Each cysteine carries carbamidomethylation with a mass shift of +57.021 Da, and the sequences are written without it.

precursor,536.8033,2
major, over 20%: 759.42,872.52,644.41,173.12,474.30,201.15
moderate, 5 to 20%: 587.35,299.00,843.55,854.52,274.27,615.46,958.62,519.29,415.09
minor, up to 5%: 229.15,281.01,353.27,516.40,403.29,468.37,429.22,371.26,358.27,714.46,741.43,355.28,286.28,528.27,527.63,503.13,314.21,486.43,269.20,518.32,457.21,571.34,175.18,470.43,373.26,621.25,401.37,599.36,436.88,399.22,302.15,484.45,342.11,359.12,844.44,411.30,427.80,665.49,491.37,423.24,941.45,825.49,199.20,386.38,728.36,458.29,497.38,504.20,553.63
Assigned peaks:
a2	173.12
b2	201.15
y2	274.27
a3	286.28
b3	314.21
y3	403.29
b4	429.22
y4-NH3	457.21
b5-H2O	468.37
y4	474.30
b5	486.43
y5	587.35
y6	644.41
y7-H2O	741.43
y7	759.42
y8-H2O	854.52
y8	872.52
Best hit: SLLDGIAEVR
Match confidence: high, 99%
Elemental formula: C46H81N13O16 | Theoretical neutral mass: 1071.5924 Da | Backbone bonds with an ion: 7 of 9 | Neutral mass: 1071.592 Da | Order not shown by the fragments: S1-L2, V9-R10

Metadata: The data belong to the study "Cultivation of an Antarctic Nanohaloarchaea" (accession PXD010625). Cell pellet bead-beaten in RIPA buffer; proteins separated on 3-8% Tris-acetate gel, silver-stained, sliced by size range, reduced, alkylated, trypsin-digested in gel; nanoLC-MS/MS on Orbitrap Fusion Lumos. Sample conditions: run type: fraction series; organism: Candidatus Nanohaloarchaeum antarcticus with Halorubrum lacusprofundi (enrichment co-culture); material: cells (whole cell protein extract); extract: SDS-PAGE gel slice, in-gel trypsin digest; fraction: gel slice 95-175 kDa. Proteins were cut into peptides with trypsin. The instrument used was Orbitrap Fusion Lumos. MS2 resolution: low (0.5 m/z tolerance).